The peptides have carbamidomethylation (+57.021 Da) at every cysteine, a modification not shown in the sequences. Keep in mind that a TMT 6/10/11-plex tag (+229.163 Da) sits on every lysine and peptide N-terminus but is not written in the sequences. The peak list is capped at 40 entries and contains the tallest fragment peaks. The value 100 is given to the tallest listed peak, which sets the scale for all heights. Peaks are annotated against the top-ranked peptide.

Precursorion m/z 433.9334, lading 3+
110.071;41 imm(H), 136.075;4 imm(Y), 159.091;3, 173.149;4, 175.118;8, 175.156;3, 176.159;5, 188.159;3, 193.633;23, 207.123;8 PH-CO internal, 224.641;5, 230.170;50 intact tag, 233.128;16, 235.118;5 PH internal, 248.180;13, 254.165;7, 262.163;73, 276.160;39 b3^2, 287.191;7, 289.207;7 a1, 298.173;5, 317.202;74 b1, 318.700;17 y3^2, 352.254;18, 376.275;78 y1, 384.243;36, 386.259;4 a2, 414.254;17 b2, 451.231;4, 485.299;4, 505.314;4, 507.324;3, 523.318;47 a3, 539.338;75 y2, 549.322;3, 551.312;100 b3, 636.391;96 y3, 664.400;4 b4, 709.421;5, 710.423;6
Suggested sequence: SPHIPYK (99%)
Modifications: only the fixed ones
Mass error: +2.4 ppm
Bonds covered: 6 of 6
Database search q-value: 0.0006
Neutral mass: 1298.778 Da

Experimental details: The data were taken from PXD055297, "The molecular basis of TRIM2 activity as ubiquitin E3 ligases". The study covers Homo sapiens and Mus musculus. Experimental condition: method: TMT isobaric labelling, high pH reversed-phase fractionation, nanoLC-MS/MS DDA; fraction: fraction 3. Digestion of the proteins employed trypsin. How were the ions fragmented? By HCD.